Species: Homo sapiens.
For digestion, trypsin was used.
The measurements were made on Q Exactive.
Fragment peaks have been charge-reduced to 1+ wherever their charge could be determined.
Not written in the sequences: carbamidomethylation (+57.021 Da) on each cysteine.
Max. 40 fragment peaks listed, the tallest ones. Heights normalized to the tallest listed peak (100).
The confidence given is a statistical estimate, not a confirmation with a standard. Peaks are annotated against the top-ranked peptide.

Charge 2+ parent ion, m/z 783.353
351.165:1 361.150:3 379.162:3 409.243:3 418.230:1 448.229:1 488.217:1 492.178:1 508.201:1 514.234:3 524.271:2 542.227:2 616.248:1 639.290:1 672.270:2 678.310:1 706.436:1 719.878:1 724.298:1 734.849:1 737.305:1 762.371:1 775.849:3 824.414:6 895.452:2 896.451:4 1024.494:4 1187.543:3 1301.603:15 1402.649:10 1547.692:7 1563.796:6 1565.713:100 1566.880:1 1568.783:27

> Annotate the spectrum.
351.165 a3+ | 361.150 b3-H2O+ | 379.162 b3+ | 409.243 y3+ | 448.229 y8++ | 508.201 int TNYE | 524.271 y4+ | 542.227 b4+ | 724.298 b6-H2O+ | 824.414 y7+ | 895.452 y8+ | 1024.494 y9+ | 1301.603 y11+ | 1402.649 y12+ | 1565.713 prec+

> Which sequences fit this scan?
YTNYEAGKDDYVK
Confidence: confident
Lower-ranked matches: none close

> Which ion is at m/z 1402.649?
The ion at m/z 1402.649 is y12+, corresponding to the last 12 residues (TNYEAGKDDYVK), charge 1+.